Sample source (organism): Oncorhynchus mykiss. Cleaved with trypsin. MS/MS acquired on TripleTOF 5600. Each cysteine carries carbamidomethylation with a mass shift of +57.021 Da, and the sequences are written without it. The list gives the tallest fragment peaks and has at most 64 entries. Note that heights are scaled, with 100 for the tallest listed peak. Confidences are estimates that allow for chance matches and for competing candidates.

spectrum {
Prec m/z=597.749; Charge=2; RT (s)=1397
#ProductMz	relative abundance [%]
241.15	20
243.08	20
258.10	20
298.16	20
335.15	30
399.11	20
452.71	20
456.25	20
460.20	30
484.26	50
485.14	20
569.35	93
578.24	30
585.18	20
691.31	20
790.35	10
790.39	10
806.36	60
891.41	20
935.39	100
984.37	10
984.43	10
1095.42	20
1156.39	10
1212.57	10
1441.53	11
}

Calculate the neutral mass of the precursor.
By the relation M = (m/z − 1.00728) × 2, M is 1193.483 Da.

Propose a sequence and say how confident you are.
VCEDINECR (99%)

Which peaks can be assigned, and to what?
y2 = 335.15, y4 = 578.24, y5 = 691.31, y6 = 806.36, y7 = 935.39, y8 = 1095.42